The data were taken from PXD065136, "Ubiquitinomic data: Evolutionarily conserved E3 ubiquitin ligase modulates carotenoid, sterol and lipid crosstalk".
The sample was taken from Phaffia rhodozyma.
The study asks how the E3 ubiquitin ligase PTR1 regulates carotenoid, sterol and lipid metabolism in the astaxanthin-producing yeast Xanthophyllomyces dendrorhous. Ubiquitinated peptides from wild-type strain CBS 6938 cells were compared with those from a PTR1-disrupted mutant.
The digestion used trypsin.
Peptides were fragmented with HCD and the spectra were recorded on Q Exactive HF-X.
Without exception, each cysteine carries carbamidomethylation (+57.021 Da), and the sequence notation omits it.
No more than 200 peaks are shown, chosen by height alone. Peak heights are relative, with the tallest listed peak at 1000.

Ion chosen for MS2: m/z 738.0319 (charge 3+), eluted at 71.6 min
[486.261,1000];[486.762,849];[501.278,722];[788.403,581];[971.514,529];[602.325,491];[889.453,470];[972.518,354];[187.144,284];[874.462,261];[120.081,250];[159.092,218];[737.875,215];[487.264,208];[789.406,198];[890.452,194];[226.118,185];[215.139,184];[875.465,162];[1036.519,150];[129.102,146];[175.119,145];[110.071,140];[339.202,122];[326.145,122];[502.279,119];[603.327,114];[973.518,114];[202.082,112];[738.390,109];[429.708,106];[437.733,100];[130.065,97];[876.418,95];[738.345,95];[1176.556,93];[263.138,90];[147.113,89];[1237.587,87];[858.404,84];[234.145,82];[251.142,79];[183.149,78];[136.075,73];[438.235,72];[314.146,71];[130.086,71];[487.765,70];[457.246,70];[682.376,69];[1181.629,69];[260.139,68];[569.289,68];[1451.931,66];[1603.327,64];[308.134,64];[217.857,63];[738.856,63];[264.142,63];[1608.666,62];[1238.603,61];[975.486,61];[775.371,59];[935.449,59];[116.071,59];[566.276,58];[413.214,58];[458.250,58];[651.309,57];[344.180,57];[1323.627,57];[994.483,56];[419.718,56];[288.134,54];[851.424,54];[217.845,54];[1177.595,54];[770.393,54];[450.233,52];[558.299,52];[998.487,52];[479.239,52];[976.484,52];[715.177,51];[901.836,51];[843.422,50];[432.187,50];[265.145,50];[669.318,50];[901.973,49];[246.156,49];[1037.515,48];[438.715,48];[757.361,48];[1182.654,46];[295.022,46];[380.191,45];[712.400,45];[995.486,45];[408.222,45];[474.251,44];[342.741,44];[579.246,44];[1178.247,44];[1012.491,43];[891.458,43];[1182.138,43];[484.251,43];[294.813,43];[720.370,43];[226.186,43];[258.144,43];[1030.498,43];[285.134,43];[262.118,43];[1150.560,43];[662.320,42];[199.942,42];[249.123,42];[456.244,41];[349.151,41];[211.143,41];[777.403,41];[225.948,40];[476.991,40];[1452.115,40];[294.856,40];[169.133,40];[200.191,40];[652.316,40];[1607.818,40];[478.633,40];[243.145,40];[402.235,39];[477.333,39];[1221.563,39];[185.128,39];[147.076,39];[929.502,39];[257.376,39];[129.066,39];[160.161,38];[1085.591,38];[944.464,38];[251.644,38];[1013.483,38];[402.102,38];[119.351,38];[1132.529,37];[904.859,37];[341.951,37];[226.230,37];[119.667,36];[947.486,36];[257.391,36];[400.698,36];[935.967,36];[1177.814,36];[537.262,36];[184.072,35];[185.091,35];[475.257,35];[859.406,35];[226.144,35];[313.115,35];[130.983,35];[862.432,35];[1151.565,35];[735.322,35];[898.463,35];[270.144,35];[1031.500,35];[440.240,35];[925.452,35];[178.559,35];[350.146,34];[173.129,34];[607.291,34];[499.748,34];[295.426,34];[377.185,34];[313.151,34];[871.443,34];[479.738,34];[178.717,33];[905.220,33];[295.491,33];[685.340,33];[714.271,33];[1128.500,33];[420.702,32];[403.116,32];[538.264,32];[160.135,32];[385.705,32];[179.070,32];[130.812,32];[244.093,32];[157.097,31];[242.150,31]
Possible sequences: {"TSHPPGPTTVSNFTWTPTQR": "99%"}
Calculated mass: 2211.0709 Da
Bond coverage: 12 of 19
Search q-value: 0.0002
From protein: Uncharacterized protein (A0A0F7SPE0)
Residues: 811-830
Protein's organism: Phaffia rhodozyma
Order not fixed by the main ion series: T1-S2, P4-T8, P17-Q19
Labelled peaks:
110.071  H immonium
120.081  F immonium
159.092  W immonium
175.119  y1
184.072  internal SN-H2O
202.082  internal SN
249.123  internal FT
251.142  y4++
251.644  y4++ iso1
260.139  internal TW-CO
262.118  internal NF
288.134  internal TW
308.134  b3-H2O
326.145  b3
349.151  internal SNF
429.708  b9-H2O++
438.715  b9++
450.233  internal PPGPT
479.239  b10-H2O++
479.738  b10-H2O++ iso1
484.251  y4-NH3
501.278  y4
502.279  y4 iso1
602.325  y5
603.327  y5 iso1
662.320  b13++
757.361  b8-H2O
770.393  y6-H2O
775.371  b8
788.403  y6
789.406  y6 iso1
858.404  b9-H2O
859.406  b9-H2O iso1
871.443  y7-H2O
876.418  b9
889.453  y7
890.452  y7 iso1
891.458  y7 iso2
935.449  y17-NH3++
947.486  a10
975.486  b10
976.484  b10 iso1
1012.491  y18++
1036.519  y8
1037.515  y8 iso1
1150.560  y9
1151.565  y9 iso1
1176.556  b12
1237.587  y10
1323.627  b13